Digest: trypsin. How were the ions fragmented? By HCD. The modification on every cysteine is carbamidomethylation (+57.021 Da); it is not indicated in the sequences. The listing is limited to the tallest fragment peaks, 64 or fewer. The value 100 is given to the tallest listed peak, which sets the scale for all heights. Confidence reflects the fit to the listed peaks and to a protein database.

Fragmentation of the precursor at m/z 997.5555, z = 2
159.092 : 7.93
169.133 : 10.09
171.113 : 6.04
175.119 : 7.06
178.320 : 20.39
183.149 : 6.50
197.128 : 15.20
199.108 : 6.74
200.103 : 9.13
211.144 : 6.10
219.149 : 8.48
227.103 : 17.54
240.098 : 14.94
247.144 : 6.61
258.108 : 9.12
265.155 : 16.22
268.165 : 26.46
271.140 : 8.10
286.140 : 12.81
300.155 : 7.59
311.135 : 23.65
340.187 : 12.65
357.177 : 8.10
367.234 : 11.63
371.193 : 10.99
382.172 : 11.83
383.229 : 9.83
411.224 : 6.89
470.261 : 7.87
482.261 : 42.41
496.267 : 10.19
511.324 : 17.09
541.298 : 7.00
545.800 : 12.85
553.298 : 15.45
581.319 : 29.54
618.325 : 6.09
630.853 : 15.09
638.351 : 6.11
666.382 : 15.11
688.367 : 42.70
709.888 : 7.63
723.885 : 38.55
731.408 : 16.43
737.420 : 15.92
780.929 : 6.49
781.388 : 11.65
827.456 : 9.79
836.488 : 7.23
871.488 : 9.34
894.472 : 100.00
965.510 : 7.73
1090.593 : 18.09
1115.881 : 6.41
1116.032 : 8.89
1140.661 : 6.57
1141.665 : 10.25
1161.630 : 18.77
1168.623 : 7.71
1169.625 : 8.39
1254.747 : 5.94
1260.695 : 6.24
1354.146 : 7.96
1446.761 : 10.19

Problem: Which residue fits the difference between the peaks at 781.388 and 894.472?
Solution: The separation is 113.084, consistent with leucine or isoleucine (L/I) at residue mass 113.084.

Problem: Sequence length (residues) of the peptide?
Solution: The peptide has 19 residues.

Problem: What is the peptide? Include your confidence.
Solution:
- YGYKPTAIPVAVDALAVFV (99%)

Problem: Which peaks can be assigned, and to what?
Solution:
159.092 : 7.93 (unassigned)
169.133 : 10.09 (unassigned)
171.113 : 6.04 (unassigned)
175.119 : 7.06 (unassigned)
178.320 : 20.39 (unassigned)
183.149 : 6.50 (unassigned)
197.128 : 15.20 (unassigned)
199.108 : 6.74 (unassigned)
200.103 : 9.13 (unassigned)
211.144 : 6.10 (unassigned)
219.149 : 8.48 (unassigned)
227.103 : 17.54 (unassigned)
240.098 : 14.94 (unassigned)
247.144 : 6.61 (y2-H2O)
258.108 : 9.12 (unassigned)
265.155 : 16.22 (y2)
268.165 : 26.46 (internal PVA)
271.140 : 8.10 (unassigned)
286.140 : 12.81 (internal AVD)
300.155 : 7.59 (internal DAL)
311.135 : 23.65 (unassigned)
340.187 : 12.65 (unassigned)
357.177 : 8.10 (internal AVDA)
367.234 : 11.63 (internal PVAV)
371.193 : 10.99 (internal DALA)
382.172 : 11.83 (unassigned)
383.229 : 9.83 (internal PTAI)
411.224 : 6.89 (unassigned)
470.261 : 7.87 (unassigned)
482.261 : 42.41 (internal PVAVD)
496.267 : 10.19 (b9++)
511.324 : 17.09 (unassigned)
541.298 : 7.00 (unassigned)
545.800 : 12.85 (b10++)
553.298 : 15.45 (internal PVAVDA)
581.319 : 29.54 (b11++)
618.325 : 6.09 (unassigned)
630.853 : 15.09 (b12++)
638.351 : 6.11 (unassigned)
666.382 : 15.11 (unassigned)
688.367 : 42.70 (b13++)
709.888 : 7.63 (unassigned)
723.885 : 38.55 (b14++)
731.408 : 16.43 (unassigned)
737.420 : 15.92 (unassigned)
780.929 : 6.49 (unassigned)
781.388 : 11.65 (b7)
827.456 : 9.79 (unassigned)
836.488 : 7.23 (unassigned)
871.488 : 9.34 (unassigned)
894.472 : 100.00 (b8)
965.510 : 7.73 (unassigned)
1090.593 : 18.09 (b10)
1115.881 : 6.41 (unassigned)
1116.032 : 8.89 (unassigned)
1140.661 : 6.57 (unassigned)
1141.665 : 10.25 (unassigned)
1161.630 : 18.77 (b11)
1168.623 : 7.71 (unassigned)
1169.625 : 8.39 (unassigned)
1254.747 : 5.94 (unassigned)
1260.695 : 6.24 (b12)
1354.146 : 7.96 (unassigned)
1446.761 : 10.19 (b14)

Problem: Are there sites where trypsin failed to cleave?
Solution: Missed sites: 0.

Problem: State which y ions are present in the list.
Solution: y2.

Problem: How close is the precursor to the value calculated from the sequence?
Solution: The mass error is +2.0 ppm, as the calculated m/z is 997.5535.

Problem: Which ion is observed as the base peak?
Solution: The m/z 894.472 peak is b8, meaning the first 8 residues (YGYKPTAI), charge 1+.